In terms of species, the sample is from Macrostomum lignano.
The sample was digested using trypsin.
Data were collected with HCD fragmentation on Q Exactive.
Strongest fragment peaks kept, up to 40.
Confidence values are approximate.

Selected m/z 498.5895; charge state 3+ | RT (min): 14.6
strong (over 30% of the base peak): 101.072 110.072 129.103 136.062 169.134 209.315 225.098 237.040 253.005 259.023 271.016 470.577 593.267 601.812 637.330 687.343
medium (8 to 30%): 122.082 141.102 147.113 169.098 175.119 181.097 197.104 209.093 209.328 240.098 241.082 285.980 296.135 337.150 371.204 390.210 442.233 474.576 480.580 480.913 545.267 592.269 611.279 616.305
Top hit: QPQEQPVAASHSSK
Estimated probability: 0.80
Not ruled out: something unlisted [0.20]
Peaks accounted for:
101.072	a1+
110.072	H immonium
129.103	y1-H2O+
147.113	y1+
209.093	b2-NH3+
296.135	internal-ASH
337.150	b3-NH3+
442.233	y9++
545.267	y5+
593.267	b5-H2O+
611.279	b5+
616.305	y6+
687.343	y7+